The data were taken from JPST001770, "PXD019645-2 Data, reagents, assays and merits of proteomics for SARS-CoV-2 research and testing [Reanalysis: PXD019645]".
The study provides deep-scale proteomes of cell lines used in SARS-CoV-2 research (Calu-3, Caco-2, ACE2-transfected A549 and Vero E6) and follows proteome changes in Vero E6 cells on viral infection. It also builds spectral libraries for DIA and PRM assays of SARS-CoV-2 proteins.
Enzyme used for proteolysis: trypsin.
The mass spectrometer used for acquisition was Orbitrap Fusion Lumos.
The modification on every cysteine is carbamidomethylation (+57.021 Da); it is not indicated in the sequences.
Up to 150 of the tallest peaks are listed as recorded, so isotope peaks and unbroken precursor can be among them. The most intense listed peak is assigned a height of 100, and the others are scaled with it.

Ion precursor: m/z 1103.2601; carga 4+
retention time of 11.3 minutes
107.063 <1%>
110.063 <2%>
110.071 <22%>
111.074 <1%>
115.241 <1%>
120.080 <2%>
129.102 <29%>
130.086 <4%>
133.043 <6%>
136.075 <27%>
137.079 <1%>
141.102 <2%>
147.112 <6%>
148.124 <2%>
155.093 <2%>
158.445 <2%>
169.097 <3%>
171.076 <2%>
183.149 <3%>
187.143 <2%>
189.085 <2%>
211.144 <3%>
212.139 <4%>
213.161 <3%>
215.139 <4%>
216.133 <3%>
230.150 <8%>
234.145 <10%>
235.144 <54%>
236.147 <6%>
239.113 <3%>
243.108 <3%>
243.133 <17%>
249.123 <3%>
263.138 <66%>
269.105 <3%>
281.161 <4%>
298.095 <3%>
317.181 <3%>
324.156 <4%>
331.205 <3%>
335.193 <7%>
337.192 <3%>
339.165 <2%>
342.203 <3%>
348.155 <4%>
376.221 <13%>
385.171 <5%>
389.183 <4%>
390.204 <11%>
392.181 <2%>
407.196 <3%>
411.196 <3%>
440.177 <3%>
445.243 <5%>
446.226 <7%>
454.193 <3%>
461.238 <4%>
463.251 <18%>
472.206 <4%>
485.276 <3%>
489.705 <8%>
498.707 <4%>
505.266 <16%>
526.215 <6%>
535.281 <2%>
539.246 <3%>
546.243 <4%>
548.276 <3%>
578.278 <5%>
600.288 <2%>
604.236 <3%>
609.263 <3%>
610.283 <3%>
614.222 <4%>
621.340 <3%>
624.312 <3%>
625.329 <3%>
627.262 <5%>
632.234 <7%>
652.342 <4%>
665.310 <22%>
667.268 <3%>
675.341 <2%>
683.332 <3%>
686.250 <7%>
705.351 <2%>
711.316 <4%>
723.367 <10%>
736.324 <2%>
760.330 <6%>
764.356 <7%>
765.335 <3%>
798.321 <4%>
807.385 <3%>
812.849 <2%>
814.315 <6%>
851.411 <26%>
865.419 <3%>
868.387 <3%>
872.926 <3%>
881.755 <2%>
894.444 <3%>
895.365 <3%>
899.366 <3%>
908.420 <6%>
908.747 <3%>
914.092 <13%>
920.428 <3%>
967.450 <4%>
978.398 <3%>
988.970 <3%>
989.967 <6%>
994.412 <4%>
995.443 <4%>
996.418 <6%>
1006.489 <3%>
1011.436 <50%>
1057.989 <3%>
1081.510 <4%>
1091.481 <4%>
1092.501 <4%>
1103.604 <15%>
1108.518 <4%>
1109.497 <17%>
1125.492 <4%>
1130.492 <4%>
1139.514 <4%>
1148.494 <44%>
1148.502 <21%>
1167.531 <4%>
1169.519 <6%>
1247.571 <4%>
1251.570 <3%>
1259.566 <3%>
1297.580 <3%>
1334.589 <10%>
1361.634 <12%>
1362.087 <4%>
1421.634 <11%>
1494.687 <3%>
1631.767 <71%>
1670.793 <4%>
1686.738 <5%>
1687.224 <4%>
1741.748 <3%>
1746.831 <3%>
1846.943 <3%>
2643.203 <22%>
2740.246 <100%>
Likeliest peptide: YVIEFASTKPASESCPPESDTHMTLPLSSVHCSVSDQTSK (confidence 0.99)
PTMs: only the fixed ones
Chemical formula: C187H293N49O68S3
Theoretical neutral mass: 4409.0138 Da
Error: -0.6 ppm
Bonds covered: 22 of 39
Identified fragments: 147.112 -> y(1), 234.145 -> y(2), 335.193 -> y(3), 463.251 -> y(4), 578.278 -> y(5), 665.310 -> y(6), 851.411 -> y(8), 1011.436 -> y(9), 1148.502 -> y(10), 1247.571 -> y(11), 1334.589 -> y(12), 1421.634 -> y(13), 711.316 -> y(13)++, 1631.767 -> y(15), 872.926 -> y(16)++, 988.970 -> y(18)++, 2643.203 -> y(24), 2740.246 -> y(25), 914.092 -> y(25)+++, 263.138 -> b(2), 376.221 -> b(3), 505.266 -> b(4), 652.342 -> b(5), 723.367 -> b(6), 1670.793 -> b(15), 129.102 -> y(1)-H2O, 130.086 -> y(1)-NH3, 216.133 -> y(2)-H2O, 317.181 -> y(3)-H2O, 445.243 -> y(4)-H2O, 446.226 -> y(4)-NH3, 324.156 -> y(6)-H2O++, 994.412 -> y(9)-NH3, 1130.492 -> y(10)-H2O, 807.385 -> y(15)-H2O++, 1361.634 -> y(25)-H2O++, 235.144 -> a(2), 141.102 -> PA-CO internal, 169.097 -> PA internal, 183.149 -> LP-CO internal, 187.143 -> TL-CO internal, 211.144 -> LP internal, 212.139 -> TK-H2O internal, 213.161 -> VI internal, 215.139 -> TL internal, 230.150 -> TK internal, 239.113 -> TH internal, 243.133 -> IE internal, 269.105 -> HM internal, 298.095 -> HC internal, 342.203 -> VIE internal, 348.155 -> EFA internal, 385.171 -> PASE internal, 390.204 -> IEF internal, 407.196 -> FAST internal, 411.196 -> SSVH internal, 461.238 -> IEFA internal, 472.206 -> PASES internal, 526.215 -> PPESD internal, 627.262 -> PPESDT internal, 632.234 -> PASESC internal, 667.268 -> PESDTH internal, 110.071 -> immonium H, 120.080 -> immonium F, 133.043 -> immonium C(cam), 136.075 -> immonium Y, 111.074 -> immonium H isotope, 137.079 -> immonium Y isotope, 236.147 -> a(2) isotope